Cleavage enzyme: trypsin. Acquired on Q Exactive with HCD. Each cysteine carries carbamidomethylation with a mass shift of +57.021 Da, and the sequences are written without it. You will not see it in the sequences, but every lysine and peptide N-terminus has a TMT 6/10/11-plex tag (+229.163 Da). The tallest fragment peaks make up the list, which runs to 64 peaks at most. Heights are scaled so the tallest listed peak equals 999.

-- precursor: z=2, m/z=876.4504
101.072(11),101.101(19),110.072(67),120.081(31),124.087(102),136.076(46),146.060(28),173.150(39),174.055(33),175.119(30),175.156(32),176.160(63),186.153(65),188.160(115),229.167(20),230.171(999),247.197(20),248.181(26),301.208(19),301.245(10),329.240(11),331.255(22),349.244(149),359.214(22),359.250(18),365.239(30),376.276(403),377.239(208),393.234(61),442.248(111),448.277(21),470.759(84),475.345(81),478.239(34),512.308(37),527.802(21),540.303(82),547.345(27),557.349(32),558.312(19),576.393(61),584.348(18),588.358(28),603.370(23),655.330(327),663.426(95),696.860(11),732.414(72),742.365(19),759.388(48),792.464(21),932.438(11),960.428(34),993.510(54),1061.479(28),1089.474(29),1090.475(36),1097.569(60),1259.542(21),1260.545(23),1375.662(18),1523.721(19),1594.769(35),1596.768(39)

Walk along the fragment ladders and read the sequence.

Precursor record: m/z 876.4504 | charge 2+ | neutral mass 1750.886 Da.

y ladder, read from the C-terminal end, beginning with water plus a proton (19.018):
y1 376.276: +357.258 = K(+229.16)
y2 475.345: +99.069 = V
y3 576.393: +101.048 = T
y4 663.426: +87.033 = S
y5 792.464: +129.038 = E
y? 1097.569: +305.105 = a gap, not read here
y? 1375.662: +278.093 = possibly D + Y, or F + M, or M + M(+15.99)
End of the y ladder to MH+: 376.23 = F with the terminal +229.16

b ladder, read from the N-terminal end, beginning with a proton (1.007):
b1 377.239: +376.232 = F with the terminal +229.16
b2 540.303: +163.064 = Y
b3 655.330: +115.027 = D
b4 742.365: +87.035 = S
b? 960.428: +218.063 = possibly A + M(+15.99), or M + S
b? 1089.474: +129.046 = E

From these steps alone: FYDS[218.063]ESTVK.

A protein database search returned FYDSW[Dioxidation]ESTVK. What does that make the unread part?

218.063: W[Dioxidation], 218.069 by calculation
Peptide mass: 1750.882 Da (calculated).

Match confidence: 0.90
Assigned peaks: 230.171 = whole tag, 376.276 = y1, 655.330 = b3, 377.239 = b1, 349.244 = a1, 663.426 = y4, 540.303 = b2, 475.345 = y2, 576.393 = y3, 1097.569 = y7, 993.510 = y6-NH3, 136.076 = imm(Y), 512.308 = a2, 1090.475 = b6+i, 960.428 = b5, 120.081 = imm(F), 1089.474 = b6, 1061.479 = a6, 1260.545 = b8-H2O+i, 1259.542 = b8-H2O, 792.464 = y5, 742.365 = b4, 359.250 = y1-NH3, 1375.662 = y9, 932.438 = a5